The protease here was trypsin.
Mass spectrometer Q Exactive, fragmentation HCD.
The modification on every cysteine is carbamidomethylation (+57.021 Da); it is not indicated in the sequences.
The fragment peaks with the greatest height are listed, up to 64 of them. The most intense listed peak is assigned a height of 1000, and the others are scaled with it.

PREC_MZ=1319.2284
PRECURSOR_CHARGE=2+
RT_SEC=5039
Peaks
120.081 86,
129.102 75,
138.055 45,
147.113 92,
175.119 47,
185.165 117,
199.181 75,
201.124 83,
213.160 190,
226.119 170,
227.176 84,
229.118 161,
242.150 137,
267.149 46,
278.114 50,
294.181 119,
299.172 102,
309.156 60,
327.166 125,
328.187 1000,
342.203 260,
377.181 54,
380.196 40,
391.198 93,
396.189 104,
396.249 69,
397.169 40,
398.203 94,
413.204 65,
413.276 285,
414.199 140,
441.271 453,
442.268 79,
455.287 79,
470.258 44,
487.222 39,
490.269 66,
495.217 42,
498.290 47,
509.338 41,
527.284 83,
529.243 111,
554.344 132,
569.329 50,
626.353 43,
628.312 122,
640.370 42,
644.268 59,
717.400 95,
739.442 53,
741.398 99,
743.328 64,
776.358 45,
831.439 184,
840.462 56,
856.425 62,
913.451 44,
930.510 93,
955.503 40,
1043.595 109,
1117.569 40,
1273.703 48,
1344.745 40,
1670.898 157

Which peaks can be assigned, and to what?
y1 +K at 147.113, y2 +F at 294.181, y5 +YIF at 717.400, y6 +N at 831.439, y7 +V at 930.510, y8 +L at 1043.595, y10 +MV at 1273.703, y11 +A at 1344.745, y14 +PQT at 1670.898, b2 +IV at 213.160, b3 +D at 328.187, b4 +L at 441.271, b7 +IQG at 739.442, y1-H2O at 129.102, a2 at 185.165, a4 at 413.276, internal-LI-CO at 199.181, internal-DL-CO at 201.124, internal-PQ at 226.119, internal-LI at 227.176, internal-DL at 229.118, internal-IQ at 242.150, internal-NY at 278.114, internal-IQG at 299.172, internal-PQT-H2O at 309.156, internal-PQT at 327.166, internal-DLI at 342.203, internal-VNY at 377.181, internal-NYI at 391.198, internal-PQTA at 398.203, internal-QGLD at 414.199, internal-LVNY at 490.269, internal-PQTAM at 529.243, internal-PQTAMV at 628.312, imm. F at 120.081

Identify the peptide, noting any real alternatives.
1. IVDLIQGLDPQTAMVLVNYIFFK (prob. 0.99)

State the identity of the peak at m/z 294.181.
m/z: 294.181 | Ion: y2 | Description: the last 2 residues (FK), charge 1+

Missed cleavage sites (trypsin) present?
No missed cleavages.

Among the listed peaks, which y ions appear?
y1, y2, y5, y6, y7, y8, y10, y11 and y14.

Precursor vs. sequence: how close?
With a calculated m/z of 1319.2217, the error comes to +5.1 ppm.